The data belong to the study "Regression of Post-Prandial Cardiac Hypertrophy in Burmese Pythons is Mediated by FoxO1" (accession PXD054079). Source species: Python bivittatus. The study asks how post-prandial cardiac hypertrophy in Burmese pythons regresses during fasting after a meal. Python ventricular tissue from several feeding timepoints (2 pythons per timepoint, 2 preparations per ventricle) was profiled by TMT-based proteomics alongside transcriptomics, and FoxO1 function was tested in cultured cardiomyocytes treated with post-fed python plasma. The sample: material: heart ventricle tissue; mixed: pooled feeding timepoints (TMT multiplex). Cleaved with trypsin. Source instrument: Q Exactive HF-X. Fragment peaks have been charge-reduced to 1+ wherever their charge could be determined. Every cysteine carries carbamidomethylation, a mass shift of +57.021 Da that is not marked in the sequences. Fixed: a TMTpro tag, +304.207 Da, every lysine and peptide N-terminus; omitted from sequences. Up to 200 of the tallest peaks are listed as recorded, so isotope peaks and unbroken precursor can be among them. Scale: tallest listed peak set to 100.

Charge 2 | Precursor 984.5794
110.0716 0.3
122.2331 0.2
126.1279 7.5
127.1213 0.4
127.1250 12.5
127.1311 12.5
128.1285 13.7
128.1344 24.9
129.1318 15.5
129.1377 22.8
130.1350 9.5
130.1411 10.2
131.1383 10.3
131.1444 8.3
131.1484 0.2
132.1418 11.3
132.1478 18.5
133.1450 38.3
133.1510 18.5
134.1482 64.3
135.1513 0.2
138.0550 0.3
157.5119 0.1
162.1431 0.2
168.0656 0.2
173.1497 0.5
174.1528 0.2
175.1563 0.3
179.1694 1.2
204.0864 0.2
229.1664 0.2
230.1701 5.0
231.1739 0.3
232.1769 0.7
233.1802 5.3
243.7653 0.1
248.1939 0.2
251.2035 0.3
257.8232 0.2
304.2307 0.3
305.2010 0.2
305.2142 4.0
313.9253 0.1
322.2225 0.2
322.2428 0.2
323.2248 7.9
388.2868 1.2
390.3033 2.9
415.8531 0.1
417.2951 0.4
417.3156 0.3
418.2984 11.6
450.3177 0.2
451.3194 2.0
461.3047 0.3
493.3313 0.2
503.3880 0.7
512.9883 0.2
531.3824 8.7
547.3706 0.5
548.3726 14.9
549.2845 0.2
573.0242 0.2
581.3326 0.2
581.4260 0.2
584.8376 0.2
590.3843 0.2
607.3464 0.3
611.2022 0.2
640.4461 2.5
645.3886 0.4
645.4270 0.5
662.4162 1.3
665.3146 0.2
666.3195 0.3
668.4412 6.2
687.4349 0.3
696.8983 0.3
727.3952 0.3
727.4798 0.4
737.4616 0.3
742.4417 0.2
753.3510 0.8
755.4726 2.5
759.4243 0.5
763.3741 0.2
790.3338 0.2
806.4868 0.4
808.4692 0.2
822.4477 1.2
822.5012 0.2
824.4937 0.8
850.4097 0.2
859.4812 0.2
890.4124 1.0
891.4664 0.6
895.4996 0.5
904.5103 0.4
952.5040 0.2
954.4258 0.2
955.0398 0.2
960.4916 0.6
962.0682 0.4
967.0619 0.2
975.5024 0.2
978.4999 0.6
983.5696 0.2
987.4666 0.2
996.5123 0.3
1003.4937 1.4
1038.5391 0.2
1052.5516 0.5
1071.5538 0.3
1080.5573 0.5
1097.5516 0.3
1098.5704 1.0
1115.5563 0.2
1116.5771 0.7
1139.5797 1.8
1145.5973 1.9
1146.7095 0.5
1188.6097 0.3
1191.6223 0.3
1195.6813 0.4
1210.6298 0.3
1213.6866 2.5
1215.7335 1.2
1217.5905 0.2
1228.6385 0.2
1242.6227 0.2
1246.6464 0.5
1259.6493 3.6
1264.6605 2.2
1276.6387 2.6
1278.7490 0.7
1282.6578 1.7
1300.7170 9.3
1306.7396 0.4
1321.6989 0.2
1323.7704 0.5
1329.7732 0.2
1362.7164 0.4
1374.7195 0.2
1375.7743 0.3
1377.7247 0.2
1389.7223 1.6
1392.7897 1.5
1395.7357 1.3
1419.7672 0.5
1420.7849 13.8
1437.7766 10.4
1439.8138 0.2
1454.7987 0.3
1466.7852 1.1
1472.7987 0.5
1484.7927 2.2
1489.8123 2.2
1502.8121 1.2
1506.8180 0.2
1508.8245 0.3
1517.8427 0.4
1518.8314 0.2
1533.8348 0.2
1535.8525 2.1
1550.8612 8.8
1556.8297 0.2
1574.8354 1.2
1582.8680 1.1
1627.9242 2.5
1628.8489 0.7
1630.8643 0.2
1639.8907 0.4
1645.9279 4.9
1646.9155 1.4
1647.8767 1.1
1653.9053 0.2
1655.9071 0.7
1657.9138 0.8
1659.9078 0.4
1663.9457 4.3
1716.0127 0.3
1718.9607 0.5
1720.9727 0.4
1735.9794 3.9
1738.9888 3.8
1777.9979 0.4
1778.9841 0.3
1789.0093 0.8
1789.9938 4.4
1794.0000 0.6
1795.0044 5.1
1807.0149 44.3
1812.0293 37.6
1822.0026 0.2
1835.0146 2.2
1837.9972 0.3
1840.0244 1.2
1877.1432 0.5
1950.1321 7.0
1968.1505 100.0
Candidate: LLHSENYVTKR
Confidence: 90%
Precursor mass error: -0.4 ppm
Bond coverage: 4 of 10
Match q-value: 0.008
Observed mass: 1967.144 Da
Order not fixed by the main ion series: E5-R11
Fragment assignments:
mz,ion
110.0716,imm. H
126.1279,reporter
127.1213,reporter
127.1250,reporter
127.1311,reporter
128.1285,reporter
128.1344,reporter
129.1318,reporter
129.1377,reporter
130.1350,reporter
130.1411,reporter
131.1383,reporter
131.1444,reporter
131.1484,reporter
132.1418,reporter
132.1478,reporter
133.1450,reporter
133.1510,reporter
134.1482,reporter
135.1513,reporter
305.2142,intact tag
390.3033,a1
418.2984,b1
503.3880,a2
531.3824,b2
607.3464,y7^2
640.4461,a3
668.4412,b3
727.4798,a4
737.4616,b4-18
755.4726,b4
1195.6813,y7-18
1213.6866,y7
1300.7170,y8
1419.7672,y9-18
1437.7766,y9
1533.8348,y10-17
1550.8612,y10
1968.1505,precursor